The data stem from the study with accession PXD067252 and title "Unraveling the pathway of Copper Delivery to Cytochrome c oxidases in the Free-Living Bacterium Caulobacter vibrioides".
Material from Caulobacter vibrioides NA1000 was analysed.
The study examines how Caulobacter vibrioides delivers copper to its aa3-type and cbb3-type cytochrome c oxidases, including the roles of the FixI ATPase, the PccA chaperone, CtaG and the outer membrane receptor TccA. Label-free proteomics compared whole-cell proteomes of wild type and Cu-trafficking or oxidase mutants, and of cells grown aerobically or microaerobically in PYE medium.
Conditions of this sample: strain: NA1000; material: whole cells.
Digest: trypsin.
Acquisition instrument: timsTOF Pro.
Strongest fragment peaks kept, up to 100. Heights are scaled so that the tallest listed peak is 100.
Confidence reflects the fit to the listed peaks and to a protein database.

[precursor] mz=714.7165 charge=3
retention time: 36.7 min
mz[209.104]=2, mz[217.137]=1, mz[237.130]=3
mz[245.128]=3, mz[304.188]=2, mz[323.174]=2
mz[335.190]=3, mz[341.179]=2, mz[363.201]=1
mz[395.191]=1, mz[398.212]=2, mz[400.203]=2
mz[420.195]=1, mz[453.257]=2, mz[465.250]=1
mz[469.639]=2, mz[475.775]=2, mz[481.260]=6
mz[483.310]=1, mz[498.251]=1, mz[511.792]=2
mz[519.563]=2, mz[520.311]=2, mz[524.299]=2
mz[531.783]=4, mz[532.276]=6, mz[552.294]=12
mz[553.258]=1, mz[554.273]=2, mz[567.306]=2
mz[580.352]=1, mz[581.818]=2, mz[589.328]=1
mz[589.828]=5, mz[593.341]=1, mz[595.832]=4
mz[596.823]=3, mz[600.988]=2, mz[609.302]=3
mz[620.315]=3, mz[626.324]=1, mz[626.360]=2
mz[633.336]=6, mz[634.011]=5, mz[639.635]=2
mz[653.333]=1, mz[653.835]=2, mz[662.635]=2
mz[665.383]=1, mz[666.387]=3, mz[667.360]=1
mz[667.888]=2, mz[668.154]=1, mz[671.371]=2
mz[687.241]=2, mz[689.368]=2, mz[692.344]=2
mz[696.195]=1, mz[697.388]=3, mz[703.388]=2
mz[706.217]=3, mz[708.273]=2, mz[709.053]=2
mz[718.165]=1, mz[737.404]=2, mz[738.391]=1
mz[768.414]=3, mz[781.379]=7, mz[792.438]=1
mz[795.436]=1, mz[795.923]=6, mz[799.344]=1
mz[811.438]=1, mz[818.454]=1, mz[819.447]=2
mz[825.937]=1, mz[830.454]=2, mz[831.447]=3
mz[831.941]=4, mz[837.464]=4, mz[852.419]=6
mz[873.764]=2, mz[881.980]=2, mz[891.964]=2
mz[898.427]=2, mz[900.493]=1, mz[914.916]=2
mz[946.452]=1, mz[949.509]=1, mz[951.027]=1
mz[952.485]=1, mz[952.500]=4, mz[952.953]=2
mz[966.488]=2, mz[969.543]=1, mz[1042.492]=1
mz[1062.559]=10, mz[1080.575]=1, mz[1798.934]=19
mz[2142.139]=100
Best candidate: MLVHAITADKPLADLSMSTK
Estimated confidence: 99%
Molecular formula: C93H160N24O29S2
Error: +2.4 ppm
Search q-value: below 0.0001
From protein: Patatin-like phospholipase (CCNA_03494, A0A0H3CD81)
Residues: 291-310
Protein's organism: Caulobacter vibrioides
Ion assignments:
335.190: y3+
553.258: y5+
781.379: y7+
852.419: y8+
1062.559: y10+
531.783: y10++
595.832: y11++
653.333: y12++
795.923: y15++
831.447: y16++
1798.934: y17+
949.509: y18++
633.336: y18+++
245.128: b2+
481.260: b4+
552.294: b5+
665.383: b6+
837.464: b8+
952.485: b9+
1080.575: b10+
589.328: b11++
795.436: b15++
819.447: b8-H2O+
532.276: b10-NH3++
830.454: b16-NH3++
217.137: a2+
524.299: a5+
709.053: parent-NH3+++
2142.139: parent+
341.179: DKP internal
653.835: y12++ 13C
831.941: y16++ 13C